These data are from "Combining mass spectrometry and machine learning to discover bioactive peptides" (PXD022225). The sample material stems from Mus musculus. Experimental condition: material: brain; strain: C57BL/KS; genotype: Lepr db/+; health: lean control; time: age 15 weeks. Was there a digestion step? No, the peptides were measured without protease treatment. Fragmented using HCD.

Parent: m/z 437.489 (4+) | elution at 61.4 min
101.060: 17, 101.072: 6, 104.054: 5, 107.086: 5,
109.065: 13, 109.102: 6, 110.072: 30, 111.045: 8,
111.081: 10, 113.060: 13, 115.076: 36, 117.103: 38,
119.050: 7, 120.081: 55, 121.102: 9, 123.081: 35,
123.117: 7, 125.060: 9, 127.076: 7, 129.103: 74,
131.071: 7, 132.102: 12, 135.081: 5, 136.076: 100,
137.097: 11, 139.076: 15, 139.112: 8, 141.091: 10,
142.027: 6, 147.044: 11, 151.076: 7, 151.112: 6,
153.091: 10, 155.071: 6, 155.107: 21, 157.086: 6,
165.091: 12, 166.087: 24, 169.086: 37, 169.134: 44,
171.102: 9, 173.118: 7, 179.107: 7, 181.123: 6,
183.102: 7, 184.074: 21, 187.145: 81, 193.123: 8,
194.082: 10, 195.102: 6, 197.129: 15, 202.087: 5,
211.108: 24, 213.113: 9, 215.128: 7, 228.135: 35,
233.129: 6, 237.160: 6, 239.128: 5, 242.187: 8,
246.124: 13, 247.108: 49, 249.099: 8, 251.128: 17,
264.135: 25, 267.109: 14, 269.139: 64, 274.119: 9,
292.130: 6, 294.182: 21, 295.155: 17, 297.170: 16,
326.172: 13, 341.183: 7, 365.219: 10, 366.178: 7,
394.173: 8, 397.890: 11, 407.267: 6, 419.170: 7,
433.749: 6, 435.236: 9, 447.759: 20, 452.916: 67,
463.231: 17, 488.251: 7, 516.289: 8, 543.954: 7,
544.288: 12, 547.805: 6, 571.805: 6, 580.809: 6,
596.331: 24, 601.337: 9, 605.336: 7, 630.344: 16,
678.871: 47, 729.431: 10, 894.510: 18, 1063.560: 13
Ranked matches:
* VQYPVEHPDKFLKF (high)
Calculated monoisotopic mass: 1745.9141 Da
Share of listed intensity explained: 33%
Bonds covered: 9 of 13
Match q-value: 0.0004
Protein: Transitional endoplasmic reticulum ATPase (Vcp, Q01853)
Location: 493-506
Order taken from the database: V1-Q2, P8-F11
Matched peaks: Y immonium at 136.076; y11+++ at 452.916; F immonium at 120.081; y11++ at 678.871; b2 at 228.135; H immonium at 110.072; y1 at 166.087; b2-NH3 at 211.108; y2 at 294.182; y7++ at 447.759; y7 at 894.510; internal-PVEH at 463.231; y10++ at 630.344; internal-PVE at 326.172; internal-PDKFLK at 729.431; internal-PDKFL at 601.337; y8++ at 516.289; b4 at 488.251; internal-VEH at 366.178; internal-PDK at 341.183; y9++ at 580.809; y9-H2O++ at 571.805; y3 at 407.267; Q immonium at 101.072